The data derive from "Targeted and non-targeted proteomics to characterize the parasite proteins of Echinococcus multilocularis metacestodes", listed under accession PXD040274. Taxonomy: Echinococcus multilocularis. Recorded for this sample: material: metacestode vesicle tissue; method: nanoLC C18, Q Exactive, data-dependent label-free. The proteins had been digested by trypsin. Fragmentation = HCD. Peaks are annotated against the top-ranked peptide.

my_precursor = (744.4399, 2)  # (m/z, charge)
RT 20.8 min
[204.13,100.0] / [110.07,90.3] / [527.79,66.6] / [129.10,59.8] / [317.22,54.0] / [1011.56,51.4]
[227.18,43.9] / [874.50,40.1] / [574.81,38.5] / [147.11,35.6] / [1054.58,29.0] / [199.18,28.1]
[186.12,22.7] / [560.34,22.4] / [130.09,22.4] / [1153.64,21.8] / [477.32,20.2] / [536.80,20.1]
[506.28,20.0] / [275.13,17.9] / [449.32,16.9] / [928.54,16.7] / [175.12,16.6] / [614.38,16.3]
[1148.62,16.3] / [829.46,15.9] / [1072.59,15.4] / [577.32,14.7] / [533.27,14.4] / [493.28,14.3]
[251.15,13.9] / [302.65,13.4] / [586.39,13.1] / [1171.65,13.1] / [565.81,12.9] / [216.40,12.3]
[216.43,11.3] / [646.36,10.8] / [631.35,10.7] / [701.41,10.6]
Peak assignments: 110.07 immonium H, 129.10 y1-H2O+, 130.09 y1-NH3+, 147.11 y1+, 186.12 y2-H2O+, 199.18 a2+, 204.13 y2+, 227.18 b2+, 251.15 internal IH, 275.13 internal HH, 317.22 y3+, 449.32 a4+, 477.32 b4+, 493.28 b9++, 506.28 y10++, 527.79 b10-H2O++, 536.80 b10++, 560.34 y6+, 565.81 y11-H2O++, 574.81 y11++, 577.32 b11-H2O++, 614.38 b5+, 631.35 y12++, 701.41 b6+, 829.46 b7+, 874.50 y9+, 928.54 b8+, 1011.56 y10+, 1054.58 b10-H2O+, 1072.59 b10+, 1148.62 y11+, 1153.64 b11-H2O+, 1171.65 b11+
Assignment: ILIHHSQVGSVIGK - 99%
Modified residues: none | Calculated mass: 1486.8620 Da | Error: +2.2 ppm | Intensity explained: 92% | Backbone bonds with an ion: 12 of 13 | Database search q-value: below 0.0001 | Neutral mass: 1486.865 Da | Residues the ladder does not order: none